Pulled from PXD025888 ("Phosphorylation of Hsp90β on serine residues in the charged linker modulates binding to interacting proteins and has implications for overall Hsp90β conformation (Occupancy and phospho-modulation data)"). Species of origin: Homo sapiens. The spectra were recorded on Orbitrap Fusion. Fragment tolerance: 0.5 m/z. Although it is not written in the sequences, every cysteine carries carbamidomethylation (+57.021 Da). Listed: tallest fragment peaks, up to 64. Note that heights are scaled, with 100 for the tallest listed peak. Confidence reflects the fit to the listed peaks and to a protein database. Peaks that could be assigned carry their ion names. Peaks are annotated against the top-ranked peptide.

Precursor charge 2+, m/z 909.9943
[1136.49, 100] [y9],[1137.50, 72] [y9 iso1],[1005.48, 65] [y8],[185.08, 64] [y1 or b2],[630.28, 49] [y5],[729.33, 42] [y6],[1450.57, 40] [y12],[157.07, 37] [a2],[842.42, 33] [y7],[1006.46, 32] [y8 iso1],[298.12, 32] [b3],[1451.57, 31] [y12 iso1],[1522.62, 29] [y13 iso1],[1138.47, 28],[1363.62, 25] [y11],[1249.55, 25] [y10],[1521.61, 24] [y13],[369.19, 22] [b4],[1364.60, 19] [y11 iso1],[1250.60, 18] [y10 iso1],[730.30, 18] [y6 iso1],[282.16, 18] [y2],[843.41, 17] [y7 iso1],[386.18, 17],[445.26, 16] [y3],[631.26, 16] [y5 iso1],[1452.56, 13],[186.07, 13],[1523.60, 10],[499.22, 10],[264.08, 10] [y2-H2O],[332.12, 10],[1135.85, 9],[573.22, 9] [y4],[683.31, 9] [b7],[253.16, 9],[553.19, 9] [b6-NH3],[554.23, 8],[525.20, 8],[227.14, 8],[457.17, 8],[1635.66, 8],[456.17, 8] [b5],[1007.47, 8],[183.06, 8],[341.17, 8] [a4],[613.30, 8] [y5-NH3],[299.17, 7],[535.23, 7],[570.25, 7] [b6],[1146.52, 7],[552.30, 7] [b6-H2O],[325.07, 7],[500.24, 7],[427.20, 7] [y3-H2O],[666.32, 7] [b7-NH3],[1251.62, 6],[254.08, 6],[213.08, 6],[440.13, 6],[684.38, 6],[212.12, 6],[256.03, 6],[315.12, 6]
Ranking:
1) AIIASNIMYIVGQYPR[Label:13C(6)15N(4)] | high, 99%
Precursor error: +0.2 ppm
Explained intensity: 78%
From protein: Exportin-1 (XPO1, O14980)
Position in protein: 538-553
Organism: Homo sapiens
Residues whose order the peaks leave open: A1-I3, P15-R16